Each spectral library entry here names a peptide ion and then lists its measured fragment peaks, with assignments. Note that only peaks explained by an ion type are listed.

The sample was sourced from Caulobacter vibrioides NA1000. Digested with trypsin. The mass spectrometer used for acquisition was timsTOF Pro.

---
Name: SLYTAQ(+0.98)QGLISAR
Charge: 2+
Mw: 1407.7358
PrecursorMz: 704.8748
MZ: [265.117, 333.188, 364.184, 446.269, 604.815, 616.375, 744.435, 873.480, 944.519, 1045.561, 1208.624, 1209.637]
int: [9, 45, 20, 15, 58, 40, 67, 100, 80, 78, 9, 10]
assignment: ["int YT", "y_3", "b_3", "y_4", "y_11^2", "y_6", "y_7", "y_8", "y_9", "y_10", "y_11", "y_11 13C"]
Match confidence: 99%

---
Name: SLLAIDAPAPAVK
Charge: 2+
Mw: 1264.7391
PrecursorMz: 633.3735
MZ: [314.204, 357.246, 367.235, 385.241, 414.270, 436.251, 441.259, 480.315, 485.305, 498.326, 582.359, 585.363, 613.365, 653.397, 666.385, 768.423, 881.507, 952.550, 1065.630]
int: [37, 3, 13, 32, 30, 3, 4, 4, 3, 7, 55, 2, 3, 35, 4, 100, 40, 39, 17]
assignment: ["b_3", "a_4", "b_4-H2O", "b_4", "y_4", "int PAPAV", "y_9^2", "b_5-H2O", "y_5", "b_5", "y_6", "a_6", "b_6", "y_7", "b_7-H2O", "y_8", "y_9", "y_10", "y_11"]
Match confidence: 99%

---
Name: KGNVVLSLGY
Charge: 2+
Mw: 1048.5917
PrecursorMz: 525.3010
MZ: [382.211, 397.246, 399.235, 498.306, 516.296, 594.356, 611.384, 651.364, 680.407, 698.412, 783.508, 811.504, 850.511, 868.526]
int: [9, 9, 15, 18, 8, 15, 49, 14, 89, 67, 13, 41, 19, 100]
assignment: ["b_4-NH3", "b_8-H2O^2", "b_4", "b_5", "precursor-H2O^2", "b_6-NH3", "b_6", "y_6", "b_7-H2O", "b_7", "a_8", "b_8", "b_9-H2O", "b_9"]
Match confidence: 99%

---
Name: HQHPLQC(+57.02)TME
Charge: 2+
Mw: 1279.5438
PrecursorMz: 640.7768
MZ: [279.095, 385.174, 403.183, 540.180, 558.744, 567.257, 567.761, 613.318, 741.377, 873.411, 878.376, 901.404, 974.457, 984.441, 1002.453, 1280.544]
int: [28, 19, 42, 23, 16, 11, 13, 14, 43, 13, 17, 23, 16, 95, 74, 100]
assignment: ["y_2", "b_3-H2O", "b_3", "y_4", "b_9-NH3^2", "b_9^2", "b_9^2 13C", "b_5", "b_6", "a_7", "y_7", "b_7", "a_8", "b_8-H2O", "b_8", "precursor"]
Match confidence: 99%